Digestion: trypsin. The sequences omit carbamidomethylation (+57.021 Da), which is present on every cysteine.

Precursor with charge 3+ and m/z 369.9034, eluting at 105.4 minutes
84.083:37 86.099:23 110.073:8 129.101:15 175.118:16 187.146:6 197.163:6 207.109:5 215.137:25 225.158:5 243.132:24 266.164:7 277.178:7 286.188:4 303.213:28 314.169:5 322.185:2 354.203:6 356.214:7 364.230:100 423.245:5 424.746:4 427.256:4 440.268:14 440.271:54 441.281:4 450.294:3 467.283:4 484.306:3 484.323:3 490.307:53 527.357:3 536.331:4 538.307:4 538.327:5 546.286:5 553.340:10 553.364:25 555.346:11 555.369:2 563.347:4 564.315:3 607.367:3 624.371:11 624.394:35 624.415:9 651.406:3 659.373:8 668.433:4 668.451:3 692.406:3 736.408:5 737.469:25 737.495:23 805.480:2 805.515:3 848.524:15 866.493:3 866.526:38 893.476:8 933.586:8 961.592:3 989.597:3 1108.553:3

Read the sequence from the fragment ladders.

The precursor has m/z 369.9034 and charge 3+, which gives a neutral mass of 1106.688 Da.

y series, reading in from the C-terminus, initial value water plus a proton (19.018):
y1 175.118: +156.100 = R
y2 303.213: +128.095 = K
y3 440.271: +137.058 = H
y4 553.364: +113.093 = L/I
y5 624.394: +71.030 = A
y6 737.469: +113.075 = L/I
y7 866.526: +129.057 = E
From: last y ion; to: whole peptide (MH+); difference: 241.17 = a gap that fits K + L/I (order open)

b ladder (N-terminus first), start = proton (1.007):
b? 484.306: +483.299 = an unresolved gap
b? 555.346: +71.040 = A
b? 668.433: +113.087 = L/I
b? 805.480: +137.047 = H
b? 933.586: +128.106 = K
Mass difference, last b ion to MH+ minus H2O: 156.10 = R

These singly charged ions give only part of the sequence: <241.17>ELALHKR. Any L could be I.

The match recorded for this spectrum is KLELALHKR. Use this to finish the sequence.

241.17 Da is KL, whose residues add up to 241.179.
Calculated mass 1106.692 Da; observed 1106.688 Da.

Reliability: almost certain, 99%
Annotation:
imm L/I 86.099
imm H 110.073
y1 175.118
internal LE-28 215.137
b2-17 225.158
internal LE 243.132
y4(2+) 277.178
y2-17 286.188
y2 303.213
internal ELA 314.169
internal ALH 322.185
b3-17 354.203
internal LEL 356.214
p-17(3+) 364.230
y3-17 423.245
internal LELA 427.256
y3 440.271
b4-17 467.283
b4 484.306
y8(2+) 490.307
a5 527.357
y4-17 536.331
b5-17 538.327
y4 553.364
b5 555.346
y5-17 607.367
y5 624.394
b6-17 651.406
b6 668.433
y6 737.469
b7 805.480
y7-18 848.524
y7 866.526
b8 933.586
y8-18 961.592